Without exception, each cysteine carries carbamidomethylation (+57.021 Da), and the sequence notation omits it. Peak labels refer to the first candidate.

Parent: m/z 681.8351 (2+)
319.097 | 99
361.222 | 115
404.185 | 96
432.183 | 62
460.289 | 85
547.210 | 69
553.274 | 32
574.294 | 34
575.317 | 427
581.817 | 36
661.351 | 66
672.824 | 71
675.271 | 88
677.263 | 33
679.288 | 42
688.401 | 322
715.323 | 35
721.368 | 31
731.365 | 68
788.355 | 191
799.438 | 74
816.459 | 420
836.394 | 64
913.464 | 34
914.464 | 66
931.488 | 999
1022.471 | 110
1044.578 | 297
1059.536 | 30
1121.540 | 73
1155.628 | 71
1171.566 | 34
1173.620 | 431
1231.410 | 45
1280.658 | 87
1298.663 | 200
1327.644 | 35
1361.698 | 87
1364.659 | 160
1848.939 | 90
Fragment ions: y3 = 361.222 | y4 = 460.289 | y5 = 575.317 | y6 = 688.401 | y7 = 816.459 | y8 = 931.488 | y9 = 1044.578 | y10 = 1173.620 | b2 = 319.097 | b3 = 432.183 | b4 = 547.210 | b5 = 675.271 | b6 = 788.355 | y7-NH3 = 799.438 | y8-NH3 = 914.464 | a3 = 404.185 | precursor-H2O^2+ = 672.824
Suggested sequence: [+42.0106]-M[+15.9949]ELDQLDVVSR
Assignment confidence: confident, 99%
Mods: acetylation on the N-terminus and oxidation on M1

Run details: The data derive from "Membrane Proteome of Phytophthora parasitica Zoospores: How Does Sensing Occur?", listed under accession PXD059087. Source organism: Phytophthora nicotianae. Sample details: material: zoospore flagella membrane fraction; time: zoospore stage; medium: V8 liquid medium, then 2% water agar for 7 days, zoospores released in water; extract: membrane-enriched (Mem-PER), SDS-PAGE gel band in-gel tryptic digest. The proteins underwent trypsin digestion. Analysis was carried out on timsTOF Pro.